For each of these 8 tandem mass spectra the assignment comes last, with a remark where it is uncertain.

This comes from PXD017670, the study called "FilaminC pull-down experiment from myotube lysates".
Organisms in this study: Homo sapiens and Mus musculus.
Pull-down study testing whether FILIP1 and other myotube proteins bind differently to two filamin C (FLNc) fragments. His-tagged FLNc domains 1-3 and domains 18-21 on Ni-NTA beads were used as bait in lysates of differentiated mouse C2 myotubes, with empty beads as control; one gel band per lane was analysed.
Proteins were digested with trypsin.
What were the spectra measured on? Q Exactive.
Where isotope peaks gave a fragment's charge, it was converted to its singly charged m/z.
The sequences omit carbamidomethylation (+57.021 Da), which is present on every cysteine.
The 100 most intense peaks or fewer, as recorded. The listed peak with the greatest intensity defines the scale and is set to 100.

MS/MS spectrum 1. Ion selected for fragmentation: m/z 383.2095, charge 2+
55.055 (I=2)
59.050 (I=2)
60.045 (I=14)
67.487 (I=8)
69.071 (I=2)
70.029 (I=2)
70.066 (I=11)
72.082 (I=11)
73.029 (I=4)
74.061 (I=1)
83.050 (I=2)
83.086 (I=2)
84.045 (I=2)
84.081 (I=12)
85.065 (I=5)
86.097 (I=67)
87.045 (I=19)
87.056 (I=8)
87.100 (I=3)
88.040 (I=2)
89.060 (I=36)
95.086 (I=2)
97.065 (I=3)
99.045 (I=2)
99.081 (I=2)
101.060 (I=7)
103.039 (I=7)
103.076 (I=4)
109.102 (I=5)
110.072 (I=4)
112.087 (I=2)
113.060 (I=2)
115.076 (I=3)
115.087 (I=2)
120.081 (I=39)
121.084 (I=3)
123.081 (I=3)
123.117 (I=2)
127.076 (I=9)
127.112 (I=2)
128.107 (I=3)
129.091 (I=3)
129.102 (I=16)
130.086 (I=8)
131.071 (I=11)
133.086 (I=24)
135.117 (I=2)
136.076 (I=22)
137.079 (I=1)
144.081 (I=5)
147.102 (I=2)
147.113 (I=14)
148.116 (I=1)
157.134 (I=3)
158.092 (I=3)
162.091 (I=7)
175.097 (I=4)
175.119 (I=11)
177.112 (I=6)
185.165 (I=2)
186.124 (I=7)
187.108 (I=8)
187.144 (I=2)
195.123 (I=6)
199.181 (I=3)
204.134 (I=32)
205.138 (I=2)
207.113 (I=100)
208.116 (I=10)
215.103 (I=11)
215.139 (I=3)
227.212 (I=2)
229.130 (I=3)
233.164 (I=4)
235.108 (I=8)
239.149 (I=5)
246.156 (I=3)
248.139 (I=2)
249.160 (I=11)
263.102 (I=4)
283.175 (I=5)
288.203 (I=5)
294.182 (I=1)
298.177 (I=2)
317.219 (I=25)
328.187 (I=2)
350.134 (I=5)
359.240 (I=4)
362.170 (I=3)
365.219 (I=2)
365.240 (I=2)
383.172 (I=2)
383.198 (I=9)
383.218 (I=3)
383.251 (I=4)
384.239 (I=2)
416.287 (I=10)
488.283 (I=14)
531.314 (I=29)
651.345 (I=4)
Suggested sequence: SFDVLGK
Chance of being right: 0.98
PTMs: none
Chemical formula: C35H56N8O11
Explained intensity: 54%
Taxon: Mus musculus
Observed mass: 764.404 Da
Fragment assignments: {"147.113": "y1", "204.134": "y2", "317.219": "y3", "416.287": "y4", "531.314": "y5", "235.108": "b2", "350.134": "b3", "129.102": "y1-H2O", "130.086": "y1-NH3", "186.124": "y2-H2O", "187.108": "y2-NH3", "60.045": "a1", "207.113": "a2", "215.103": "internal DV", "263.102": "internal FD", "328.187": "internal DVL", "362.170": "internal FDV", "72.082": "Imm-V", "84.081": "Imm-K-NH3", "86.097": "Imm-L/I", "88.040": "Imm-D", "120.081": "Imm-F", "87.100": "Imm-L/I isotope", "121.084": "Imm-F isotope", "148.116": "y1 isotope", "205.138": "y2 isotope", "208.116": "a2 isotope"}

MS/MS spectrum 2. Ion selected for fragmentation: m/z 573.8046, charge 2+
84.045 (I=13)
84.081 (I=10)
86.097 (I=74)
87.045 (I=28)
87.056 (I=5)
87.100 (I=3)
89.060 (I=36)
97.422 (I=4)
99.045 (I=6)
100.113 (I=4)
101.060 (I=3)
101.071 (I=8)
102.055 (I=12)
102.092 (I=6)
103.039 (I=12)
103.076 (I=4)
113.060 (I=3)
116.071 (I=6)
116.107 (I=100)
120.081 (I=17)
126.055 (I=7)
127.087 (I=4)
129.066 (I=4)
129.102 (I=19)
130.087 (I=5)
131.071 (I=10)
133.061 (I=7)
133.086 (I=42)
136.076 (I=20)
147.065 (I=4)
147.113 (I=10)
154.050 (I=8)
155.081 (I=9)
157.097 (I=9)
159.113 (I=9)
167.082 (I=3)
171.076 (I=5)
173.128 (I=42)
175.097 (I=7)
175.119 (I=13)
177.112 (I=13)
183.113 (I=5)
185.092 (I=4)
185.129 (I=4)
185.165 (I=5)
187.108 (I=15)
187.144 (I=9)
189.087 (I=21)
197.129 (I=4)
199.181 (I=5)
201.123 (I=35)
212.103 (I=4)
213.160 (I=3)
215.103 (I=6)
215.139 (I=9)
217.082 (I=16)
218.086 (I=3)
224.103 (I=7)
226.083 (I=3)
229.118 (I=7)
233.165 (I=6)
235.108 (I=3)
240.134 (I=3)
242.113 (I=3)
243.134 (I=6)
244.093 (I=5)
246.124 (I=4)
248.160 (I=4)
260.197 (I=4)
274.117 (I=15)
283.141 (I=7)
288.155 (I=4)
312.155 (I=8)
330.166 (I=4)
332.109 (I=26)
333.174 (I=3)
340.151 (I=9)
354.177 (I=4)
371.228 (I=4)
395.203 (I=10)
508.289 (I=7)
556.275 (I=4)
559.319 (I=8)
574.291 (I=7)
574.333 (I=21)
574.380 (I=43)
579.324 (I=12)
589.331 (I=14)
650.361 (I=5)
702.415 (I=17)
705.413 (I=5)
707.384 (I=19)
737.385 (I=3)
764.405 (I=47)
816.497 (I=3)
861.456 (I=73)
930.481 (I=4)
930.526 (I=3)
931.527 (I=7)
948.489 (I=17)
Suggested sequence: SEDLQDLKAK
Chance of being right: 0.80
Observed mass: 1145.595 Da
Fragment assignments: {"147.113": "y1", "702.415": "y6", "930.526": "y8", "217.082": "b2", "332.109": "b3", "129.102": "y1-H2O", "130.087": "y1-NH3", "201.123": "y2-NH3", "189.087": "a2", "84.045": "Imm-E-H2O", "84.081": "Imm-K-NH3", "86.097": "Imm-L/I", "101.071": "Imm-Q", "102.055": "Imm-E", "87.100": "Imm-L/I isotope", "218.086": "b2 isotope"}

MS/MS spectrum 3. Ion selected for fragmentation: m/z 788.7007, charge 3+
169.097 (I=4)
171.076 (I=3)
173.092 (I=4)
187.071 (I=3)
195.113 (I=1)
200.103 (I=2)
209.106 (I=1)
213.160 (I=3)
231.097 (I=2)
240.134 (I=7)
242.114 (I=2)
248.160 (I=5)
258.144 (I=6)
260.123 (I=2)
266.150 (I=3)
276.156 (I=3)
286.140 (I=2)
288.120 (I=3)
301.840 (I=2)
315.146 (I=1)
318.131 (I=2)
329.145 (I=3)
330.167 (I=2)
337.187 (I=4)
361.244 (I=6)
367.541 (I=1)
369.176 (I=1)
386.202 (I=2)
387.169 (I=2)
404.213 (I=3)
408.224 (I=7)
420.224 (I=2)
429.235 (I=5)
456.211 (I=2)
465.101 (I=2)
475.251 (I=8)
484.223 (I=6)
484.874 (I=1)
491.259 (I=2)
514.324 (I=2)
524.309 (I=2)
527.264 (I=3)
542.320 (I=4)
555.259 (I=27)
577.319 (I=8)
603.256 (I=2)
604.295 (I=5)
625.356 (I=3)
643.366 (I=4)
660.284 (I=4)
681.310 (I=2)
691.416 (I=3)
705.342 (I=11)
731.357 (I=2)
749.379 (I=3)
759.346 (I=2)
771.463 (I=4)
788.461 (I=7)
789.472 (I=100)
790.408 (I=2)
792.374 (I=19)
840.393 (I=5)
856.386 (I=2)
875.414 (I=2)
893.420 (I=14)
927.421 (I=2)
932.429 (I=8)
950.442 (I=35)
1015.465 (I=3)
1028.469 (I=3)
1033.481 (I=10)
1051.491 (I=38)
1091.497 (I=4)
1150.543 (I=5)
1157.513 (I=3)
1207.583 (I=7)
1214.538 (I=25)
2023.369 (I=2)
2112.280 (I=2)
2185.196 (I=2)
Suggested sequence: APPAAM(ox)PSTSTEGVTGTSTEAQEK
Chance of being right: 0.99
PTMs: oxidation on M6
Chemical formula: C96H158N26O41S
Explained intensity: 59%
Taxon: Mus musculus
Observed mass: 2363.080 Da
Fragment assignments: {"276.156": "y2", "404.213": "y3", "475.251": "y4", "604.295": "y5", "705.342": "y6", "792.374": "y7", "893.420": "y8", "950.442": "y9", "1051.491": "y10", "1207.583": "y12", "169.097": "b2", "266.150": "b3", "337.187": "b4", "408.224": "b5", "555.259": "b6", "840.393": "b9", "927.421": "b10", "1028.469": "b11", "1157.513": "b12", "1214.538": "b13", "258.144": "y2-H2O", "386.202": "y3-H2O", "875.414": "y8-H2O", "932.429": "y9-H2O", "1033.481": "y10-H2O", "491.259": "b6-CH4SO", "1150.543": "b13-CH4SO", "527.264": "a6", "187.071": "internal EG", "195.113": "internal PP", "200.103": "internal AQ", "231.097": "internal TE", "240.134": "internal PAA", "242.114": "internal TGT-H2O", "260.123": "internal TGT", "286.140": "internal PST", "288.120": "internal TEG", "318.131": "internal STE", "329.145": "internal EAQ", "387.169": "internal PAAM(ox)", "484.223": "internal PPAAM(ox)"}

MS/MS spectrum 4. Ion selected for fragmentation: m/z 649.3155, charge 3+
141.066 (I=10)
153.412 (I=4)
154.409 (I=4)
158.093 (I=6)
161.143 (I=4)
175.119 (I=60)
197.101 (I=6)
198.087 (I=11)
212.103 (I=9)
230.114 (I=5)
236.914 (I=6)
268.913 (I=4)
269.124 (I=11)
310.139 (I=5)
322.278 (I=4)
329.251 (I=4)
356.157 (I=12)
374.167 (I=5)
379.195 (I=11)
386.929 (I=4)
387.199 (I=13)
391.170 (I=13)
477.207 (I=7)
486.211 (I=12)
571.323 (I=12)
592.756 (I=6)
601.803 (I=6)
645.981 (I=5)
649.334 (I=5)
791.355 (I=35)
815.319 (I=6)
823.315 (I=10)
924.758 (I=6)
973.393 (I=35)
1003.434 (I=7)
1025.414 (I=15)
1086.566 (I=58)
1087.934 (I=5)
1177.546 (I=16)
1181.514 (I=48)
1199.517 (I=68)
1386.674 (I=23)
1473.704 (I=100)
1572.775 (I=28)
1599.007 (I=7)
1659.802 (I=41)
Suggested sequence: GTQSVSGQDGSSQRPTPTR
Chance of being right: 0.90
PTMs: none
Chemical formula: C76H128N28O32
Explained intensity: 49%
Observed mass: 1944.925 Da
Fragment assignments: {"175.119": "y1", "571.323": "y5", "1086.566": "y10", "1386.674": "y13", "1473.704": "y14", "1572.775": "y15", "1659.802": "y16", "374.167": "b4", "158.093": "y1-NH3", "141.066": "b2-H2O", "269.124": "b3-H2O", "356.157": "b4-H2O", "212.103": "internal TQ-H2O", "230.114": "internal TQ"}

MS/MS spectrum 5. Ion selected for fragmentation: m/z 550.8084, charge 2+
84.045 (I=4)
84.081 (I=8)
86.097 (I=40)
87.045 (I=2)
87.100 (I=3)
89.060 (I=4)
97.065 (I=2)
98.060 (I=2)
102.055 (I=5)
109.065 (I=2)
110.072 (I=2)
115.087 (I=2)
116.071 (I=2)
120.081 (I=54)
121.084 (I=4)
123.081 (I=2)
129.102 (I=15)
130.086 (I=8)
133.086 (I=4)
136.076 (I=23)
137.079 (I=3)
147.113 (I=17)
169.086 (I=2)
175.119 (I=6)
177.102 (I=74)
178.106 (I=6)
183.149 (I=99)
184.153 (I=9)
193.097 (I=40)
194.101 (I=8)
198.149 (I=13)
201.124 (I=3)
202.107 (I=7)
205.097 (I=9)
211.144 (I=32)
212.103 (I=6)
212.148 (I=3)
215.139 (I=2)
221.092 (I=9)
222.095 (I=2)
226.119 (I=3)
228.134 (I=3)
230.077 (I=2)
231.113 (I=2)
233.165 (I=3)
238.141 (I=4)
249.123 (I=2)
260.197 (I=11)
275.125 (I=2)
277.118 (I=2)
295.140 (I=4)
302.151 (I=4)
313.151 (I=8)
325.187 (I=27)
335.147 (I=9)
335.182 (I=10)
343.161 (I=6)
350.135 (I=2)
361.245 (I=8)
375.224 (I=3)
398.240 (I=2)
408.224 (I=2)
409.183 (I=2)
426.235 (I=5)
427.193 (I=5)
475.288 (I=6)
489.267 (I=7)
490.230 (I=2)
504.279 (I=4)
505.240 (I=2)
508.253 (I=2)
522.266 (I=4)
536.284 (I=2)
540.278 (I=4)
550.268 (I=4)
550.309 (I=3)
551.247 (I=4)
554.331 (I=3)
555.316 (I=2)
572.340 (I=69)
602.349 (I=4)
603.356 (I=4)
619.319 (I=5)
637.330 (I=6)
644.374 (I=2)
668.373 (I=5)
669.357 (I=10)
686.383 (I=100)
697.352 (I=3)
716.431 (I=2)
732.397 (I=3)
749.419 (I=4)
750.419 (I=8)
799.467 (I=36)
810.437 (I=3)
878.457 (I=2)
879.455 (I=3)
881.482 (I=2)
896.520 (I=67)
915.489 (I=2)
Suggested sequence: GFPINPNTLK
Chance of being right: 0.99
PTMs: none
Chemical formula: C51H81N13O14
Explained intensity: 74%
Taxon: Mus musculus
Observed mass: 1099.602 Da
Fragment assignments: {"147.113": "y1", "260.197": "y2", "361.245": "y3", "475.288": "y4", "572.340": "y5", "686.383": "y6", "799.467": "y7", "896.520": "y8", "205.097": "b2", "302.151": "b3", "129.102": "y1-H2O", "130.086": "y1-NH3", "554.331": "y5-H2O", "555.316": "y5-NH3", "668.373": "y6-H2O", "669.357": "y6-NH3", "335.182": "y6-NH3 2+", "177.102": "a2", "183.149": "internal PI-CO", "211.144": "internal PI", "212.103": "internal NP", "215.139": "internal TL", "228.134": "internal IN", "295.140": "internal PNT-H2O", "313.151": "internal PNT", "325.187": "internal PIN", "426.235": "internal PNTL", "427.193": "internal NPNT", "536.284": "internal PINPN", "637.330": "internal PINPNT", "84.081": "Imm-K-NH3", "86.097": "Imm-L/I", "120.081": "Imm-F", "87.100": "Imm-L/I isotope", "121.084": "Imm-F isotope", "178.106": "a2 isotope", "184.153": "internal PI-CO isotope", "212.148": "internal PI isotope"}

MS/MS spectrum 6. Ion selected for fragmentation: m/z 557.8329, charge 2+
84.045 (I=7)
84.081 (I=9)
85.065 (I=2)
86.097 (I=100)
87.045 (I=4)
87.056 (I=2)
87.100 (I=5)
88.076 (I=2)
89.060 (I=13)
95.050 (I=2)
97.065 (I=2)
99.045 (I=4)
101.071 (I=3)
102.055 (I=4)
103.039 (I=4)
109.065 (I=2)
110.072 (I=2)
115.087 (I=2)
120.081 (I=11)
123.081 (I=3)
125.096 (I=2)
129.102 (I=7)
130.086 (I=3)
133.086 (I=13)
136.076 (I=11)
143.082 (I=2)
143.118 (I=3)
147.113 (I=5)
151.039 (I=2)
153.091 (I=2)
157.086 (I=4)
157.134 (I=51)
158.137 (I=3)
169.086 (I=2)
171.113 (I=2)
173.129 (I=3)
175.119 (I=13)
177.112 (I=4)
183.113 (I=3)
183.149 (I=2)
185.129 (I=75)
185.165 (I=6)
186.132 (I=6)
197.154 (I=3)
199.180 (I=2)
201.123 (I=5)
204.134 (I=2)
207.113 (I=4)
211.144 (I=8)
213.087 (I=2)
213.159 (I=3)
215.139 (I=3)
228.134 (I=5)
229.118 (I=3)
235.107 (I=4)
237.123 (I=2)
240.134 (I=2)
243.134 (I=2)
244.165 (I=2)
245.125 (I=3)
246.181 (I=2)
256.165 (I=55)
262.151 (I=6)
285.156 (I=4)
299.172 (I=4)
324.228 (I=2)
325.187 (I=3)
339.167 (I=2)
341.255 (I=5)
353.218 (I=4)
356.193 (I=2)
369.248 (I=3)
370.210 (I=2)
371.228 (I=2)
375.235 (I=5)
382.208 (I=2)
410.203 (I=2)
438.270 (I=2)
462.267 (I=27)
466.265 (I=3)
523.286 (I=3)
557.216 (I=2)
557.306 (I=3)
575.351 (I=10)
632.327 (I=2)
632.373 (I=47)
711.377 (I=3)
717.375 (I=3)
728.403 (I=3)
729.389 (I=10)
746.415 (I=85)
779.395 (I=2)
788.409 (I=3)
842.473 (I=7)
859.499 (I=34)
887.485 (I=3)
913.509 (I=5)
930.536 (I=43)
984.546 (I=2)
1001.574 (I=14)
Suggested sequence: LAALNGLSLSR
Chance of being right: 0.99
PTMs: none
Chemical formula: C48H87N15O15
Explained intensity: 75%
Observed mass: 1113.651 Da
Fragment assignments: {"175.119": "y1", "262.151": "y2", "375.235": "y3", "462.267": "y4", "575.351": "y5", "632.373": "y6", "746.415": "y7", "859.499": "y8", "930.536": "y9", "1001.574": "y10", "185.129": "b2", "256.165": "b3", "369.248": "b4", "245.125": "y2-NH3", "728.403": "y7-H2O", "729.389": "y7-NH3", "842.473": "y8-NH3", "913.509": "y9-NH3", "984.546": "y10-NH3", "466.265": "b5-NH3", "523.286": "b6-NH3", "157.134": "a2", "341.255": "a4", "115.087": "internal AA-CO", "143.082": "internal AA", "143.118": "internal GL-CO", "171.113": "internal GL", "173.129": "internal LS-CO", "183.113": "internal LS-H2O", "201.123": "internal LS", "228.134": "internal LN", "285.156": "internal LNG", "299.172": "internal ALN", "356.193": "internal ALNG", "370.210": "internal AALN", "371.228": "internal GLSL", "86.097": "Imm-L/I", "87.056": "Imm-N", "87.100": "Imm-L/I isotope", "158.137": "a2 isotope", "186.132": "b2 isotope"}

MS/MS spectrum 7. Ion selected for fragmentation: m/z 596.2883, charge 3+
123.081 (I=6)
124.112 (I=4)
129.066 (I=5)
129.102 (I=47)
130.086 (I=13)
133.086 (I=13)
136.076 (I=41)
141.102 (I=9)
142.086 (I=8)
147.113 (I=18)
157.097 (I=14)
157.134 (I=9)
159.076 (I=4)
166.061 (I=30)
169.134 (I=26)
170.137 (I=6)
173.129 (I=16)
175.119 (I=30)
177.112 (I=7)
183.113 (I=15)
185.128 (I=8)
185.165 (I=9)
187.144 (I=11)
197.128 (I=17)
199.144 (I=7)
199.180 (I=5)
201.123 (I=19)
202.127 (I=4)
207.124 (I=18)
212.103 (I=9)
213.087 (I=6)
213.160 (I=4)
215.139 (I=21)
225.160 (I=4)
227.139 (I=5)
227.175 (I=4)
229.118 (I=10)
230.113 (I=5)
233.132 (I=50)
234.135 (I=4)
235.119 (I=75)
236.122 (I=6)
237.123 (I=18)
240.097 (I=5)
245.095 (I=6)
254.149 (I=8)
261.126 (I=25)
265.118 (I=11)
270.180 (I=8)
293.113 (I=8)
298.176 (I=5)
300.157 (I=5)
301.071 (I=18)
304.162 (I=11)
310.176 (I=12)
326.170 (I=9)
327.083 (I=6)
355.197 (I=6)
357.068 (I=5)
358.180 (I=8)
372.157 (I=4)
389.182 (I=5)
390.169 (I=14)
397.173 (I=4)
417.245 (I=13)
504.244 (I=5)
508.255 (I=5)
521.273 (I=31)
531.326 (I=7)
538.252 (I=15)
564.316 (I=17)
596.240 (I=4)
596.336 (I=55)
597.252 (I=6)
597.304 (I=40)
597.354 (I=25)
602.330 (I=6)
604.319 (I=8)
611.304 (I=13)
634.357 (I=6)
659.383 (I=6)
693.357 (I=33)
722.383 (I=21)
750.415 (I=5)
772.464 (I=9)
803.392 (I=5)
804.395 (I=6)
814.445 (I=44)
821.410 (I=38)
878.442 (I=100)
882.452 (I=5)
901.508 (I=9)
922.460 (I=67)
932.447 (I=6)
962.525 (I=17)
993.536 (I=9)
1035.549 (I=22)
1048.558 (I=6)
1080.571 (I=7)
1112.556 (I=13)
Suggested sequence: M(ox)LEGLDPHPM(ox)LPNYK
Chance of being right: 0.99
PTMs: oxidation on M1 and oxidation on M10
Chemical formula: C79H123N19O24S2
Explained intensity: 33%
Taxon: Mus musculus
Observed mass: 1785.843 Da
Fragment assignments: {"147.113": "y1", "310.176": "y2", "521.273": "y4", "634.357": "y5", "878.442": "y7", "508.255": "y8 2+", "1112.556": "y9", "261.126": "b2", "390.169": "b3", "129.102": "y1-H2O", "130.086": "y1-NH3", "504.244": "y4-NH3", "814.445": "y7-CH4SO", "1048.558": "y9-CH4SO", "197.128": "b2-CH4SO", "326.170": "b3-CH4SO", "372.157": "b3-H2O", "611.304": "b6-CH4SO", "233.132": "a2", "300.157": "internal LEG", "358.180": "internal PM(ox)L", "136.076": "Imm-Y", "234.135": "a2 isotope"}

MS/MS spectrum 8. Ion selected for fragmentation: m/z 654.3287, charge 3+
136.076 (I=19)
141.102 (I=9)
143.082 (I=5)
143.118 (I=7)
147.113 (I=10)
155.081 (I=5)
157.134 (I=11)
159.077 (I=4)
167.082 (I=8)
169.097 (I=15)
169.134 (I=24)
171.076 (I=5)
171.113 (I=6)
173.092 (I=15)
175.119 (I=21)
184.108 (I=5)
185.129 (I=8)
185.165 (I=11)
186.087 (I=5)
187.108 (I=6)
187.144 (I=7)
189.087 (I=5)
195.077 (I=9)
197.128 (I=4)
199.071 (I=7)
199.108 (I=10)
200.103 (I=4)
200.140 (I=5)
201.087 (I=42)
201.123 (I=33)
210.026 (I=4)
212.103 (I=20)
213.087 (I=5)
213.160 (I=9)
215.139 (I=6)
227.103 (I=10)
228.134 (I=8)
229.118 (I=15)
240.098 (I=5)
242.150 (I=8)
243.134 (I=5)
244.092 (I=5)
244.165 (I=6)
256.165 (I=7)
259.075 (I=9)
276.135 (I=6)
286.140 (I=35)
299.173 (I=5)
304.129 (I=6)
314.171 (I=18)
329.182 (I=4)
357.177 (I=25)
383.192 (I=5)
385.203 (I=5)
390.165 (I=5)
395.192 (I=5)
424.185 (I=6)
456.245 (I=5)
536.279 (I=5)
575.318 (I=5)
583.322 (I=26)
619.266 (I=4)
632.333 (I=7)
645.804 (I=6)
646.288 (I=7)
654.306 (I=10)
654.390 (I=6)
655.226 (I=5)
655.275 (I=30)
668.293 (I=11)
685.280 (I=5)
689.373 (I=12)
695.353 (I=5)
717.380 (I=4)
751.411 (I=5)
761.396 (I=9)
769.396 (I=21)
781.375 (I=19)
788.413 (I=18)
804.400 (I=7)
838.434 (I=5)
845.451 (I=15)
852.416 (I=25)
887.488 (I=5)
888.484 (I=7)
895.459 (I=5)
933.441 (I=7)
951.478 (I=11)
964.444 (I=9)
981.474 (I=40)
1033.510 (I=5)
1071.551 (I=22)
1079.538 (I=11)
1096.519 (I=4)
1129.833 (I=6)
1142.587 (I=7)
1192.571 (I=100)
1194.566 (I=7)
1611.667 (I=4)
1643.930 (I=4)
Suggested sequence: AELASTPVPNPDHQESLR
Chance of being right: 0.90
PTMs: none
Chemical formula: C83H133N25O30
Explained intensity: 32%
Taxon: Mus musculus
Observed mass: 1959.964 Da
Fragment assignments: {"175.119": "y1", "632.333": "y5", "981.474": "y8", "201.087": "b2", "314.171": "b3", "385.203": "b4", "769.396": "b8", "1192.571": "b12", "964.444": "y8-NH3", "751.411": "b8-H2O", "173.092": "a2", "286.140": "internal STP", "357.177": "internal ASTP", "424.185": "internal PNPD"}